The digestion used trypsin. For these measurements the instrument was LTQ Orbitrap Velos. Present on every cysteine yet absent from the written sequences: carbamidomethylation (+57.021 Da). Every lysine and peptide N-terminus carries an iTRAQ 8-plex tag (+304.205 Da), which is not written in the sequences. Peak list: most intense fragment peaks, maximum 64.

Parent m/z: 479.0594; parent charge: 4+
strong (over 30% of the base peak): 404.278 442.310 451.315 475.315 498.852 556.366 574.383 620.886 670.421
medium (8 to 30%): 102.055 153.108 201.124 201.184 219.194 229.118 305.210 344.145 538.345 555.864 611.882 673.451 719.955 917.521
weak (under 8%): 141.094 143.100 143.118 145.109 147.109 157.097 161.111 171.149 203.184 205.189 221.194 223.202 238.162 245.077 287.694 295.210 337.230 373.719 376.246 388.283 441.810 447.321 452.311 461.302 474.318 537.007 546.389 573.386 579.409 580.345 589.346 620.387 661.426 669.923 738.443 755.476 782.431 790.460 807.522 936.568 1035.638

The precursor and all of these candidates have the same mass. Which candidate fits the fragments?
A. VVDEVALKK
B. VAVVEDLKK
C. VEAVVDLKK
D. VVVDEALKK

B
How many b and y ions match? 7 for A, 14 for B, 8 for C and 7 for D.

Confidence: very high
What each peak is: [(102.055, "Imm-E"), (201.124, "internal VE-CO"), (229.118, "internal VE"), (245.077, "internal ED"), (295.210, "y2³⁺"), (305.210, "whole tag"), (344.145, "internal VED"), (404.278, "b1"), (442.310, "y2²⁺"), (447.321, "a2"), (451.315, "y1"), (475.315, "b2"), (498.852, "y3²⁺"), (546.389, "a3"), (556.366, "y4²⁺"), (574.383, "b3"), (611.882, "y5-H2O²⁺"), (620.886, "y5²⁺"), (670.421, "y6²⁺"), (673.451, "b4"), (719.955, "y7²⁺"), (755.476, "y8²⁺"), (790.460, "internal EDLK"), (917.521, "b6")]